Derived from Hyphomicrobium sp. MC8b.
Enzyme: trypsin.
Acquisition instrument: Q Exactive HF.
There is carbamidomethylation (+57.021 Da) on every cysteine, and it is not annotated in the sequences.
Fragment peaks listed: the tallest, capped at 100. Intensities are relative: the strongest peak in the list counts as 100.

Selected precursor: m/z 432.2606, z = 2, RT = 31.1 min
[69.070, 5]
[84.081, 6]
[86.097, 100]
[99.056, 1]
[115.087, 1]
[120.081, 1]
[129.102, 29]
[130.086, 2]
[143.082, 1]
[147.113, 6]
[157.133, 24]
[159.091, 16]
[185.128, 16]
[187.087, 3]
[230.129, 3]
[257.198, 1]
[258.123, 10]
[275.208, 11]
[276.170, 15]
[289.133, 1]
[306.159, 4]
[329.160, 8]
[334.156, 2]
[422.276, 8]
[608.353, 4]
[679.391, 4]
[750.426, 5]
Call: IAAWFKK (almost certain, 99%)
Chemical formula: C44H66N10O8
Calculated monoisotopic mass: 862.5065 Da
Precursor mass error: +0.2 ppm
Share of listed intensity explained: 96%
Cleavages seen: 6 of 6
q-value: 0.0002
Neutral mass: 862.507 Da
Residues the ladder does not order: none
Ion assignments:
84.081,imm K-NH3
86.097,imm L/I
115.087,internal AA-CO
120.081,imm F
129.102,y1-H2O
130.086,y1-NH3
143.082,internal AA
147.113,y1
157.133,a2
159.091,imm W
185.128,b2
230.129,internal AW-CO
257.198,y2-H2O
258.123,internal AW
275.208,y2
276.170,internal FK
306.159,internal WF-CO
329.160,internal AAW
334.156,internal WF
422.276,y3
608.353,y4
679.391,y5
750.426,y6